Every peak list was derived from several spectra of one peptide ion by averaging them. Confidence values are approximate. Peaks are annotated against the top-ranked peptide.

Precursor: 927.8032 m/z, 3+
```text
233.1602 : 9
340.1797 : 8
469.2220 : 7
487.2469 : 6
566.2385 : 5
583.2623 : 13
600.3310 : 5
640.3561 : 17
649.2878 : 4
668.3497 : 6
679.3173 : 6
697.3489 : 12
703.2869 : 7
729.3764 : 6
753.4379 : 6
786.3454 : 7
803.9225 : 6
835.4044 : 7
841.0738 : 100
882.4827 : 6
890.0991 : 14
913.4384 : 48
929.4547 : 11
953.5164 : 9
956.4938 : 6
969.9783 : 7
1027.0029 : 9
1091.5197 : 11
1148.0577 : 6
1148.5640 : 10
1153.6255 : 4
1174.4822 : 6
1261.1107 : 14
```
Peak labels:
  233.1602 a2
  340.1797 int. PEI
  469.2220 int. PEIE
  487.2469 b4
  583.2623 int. PEIEN
  600.3310 b5
  649.2878 y6
  729.3764 b6
  786.3454 y7
  841.0738 y22^3+
  890.0991 y23^3+
  913.4384 y16^2+
  956.4938 b8
  969.9783 y17^2+
  1027.0029 y18^2+
  1091.5197 y19^2+
  1148.0577 y20^2+
  1148.5640 y20^2+ 13C
  1174.4822 y10
  1261.1107 y22^2+
Hits:
  IFPEIENIPQLLTVC(cam)EVHC(cam)AAEAK, 90%
Calculated mass: 2780.3877 Da
Explained intensity: 74%
Cleavages seen: 10 of 23
Order taken from the database: P3-E4, P9-V14, C15-V17, C19-K24

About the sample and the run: The sample was sourced from Zea mays. The spectra were recorded with CID fragmentation.